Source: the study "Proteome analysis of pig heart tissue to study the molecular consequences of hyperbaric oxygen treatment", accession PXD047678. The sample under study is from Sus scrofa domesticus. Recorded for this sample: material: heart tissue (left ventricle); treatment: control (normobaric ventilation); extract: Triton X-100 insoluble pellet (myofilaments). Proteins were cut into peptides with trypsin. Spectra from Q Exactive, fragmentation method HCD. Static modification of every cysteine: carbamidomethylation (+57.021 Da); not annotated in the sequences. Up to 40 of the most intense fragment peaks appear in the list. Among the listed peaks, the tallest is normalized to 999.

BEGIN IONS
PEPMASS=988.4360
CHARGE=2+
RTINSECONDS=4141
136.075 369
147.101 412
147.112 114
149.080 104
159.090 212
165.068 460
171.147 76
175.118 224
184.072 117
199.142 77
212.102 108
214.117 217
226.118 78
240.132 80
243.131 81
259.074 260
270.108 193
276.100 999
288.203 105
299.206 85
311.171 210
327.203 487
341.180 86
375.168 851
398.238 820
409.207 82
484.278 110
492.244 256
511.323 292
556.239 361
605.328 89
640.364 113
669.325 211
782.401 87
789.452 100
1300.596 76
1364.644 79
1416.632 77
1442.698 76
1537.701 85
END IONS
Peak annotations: 147.112 y1 | 159.090 immonium W | 212.102 b2-64 | 259.074 b2-17 | 276.100 b2 | 311.171 b3-64 | 375.168 b3 | 409.207 y3 | 492.244 y4-64 | 556.239 y4 | 605.328 y5-64 | 669.325 y5 | 782.401 y6 | 789.452 y7-64 | 1300.596 y11 | 1537.701 y13-64
Plausible peptides:
#1 M[Oxidation]QVWDACSEALIM[Oxidation]FDK [0.99]
Modifications: oxidation on M1 and oxidation on M13 | Chemical formula: C85H130N20O28S3 | Calculated monoisotopic mass: 1974.8526 Da | Precursor error: +2.5 ppm | Share of listed intensity explained: 46% | Order taken from the database: M1-Q2, W4-D5, A6-A10, F14-D15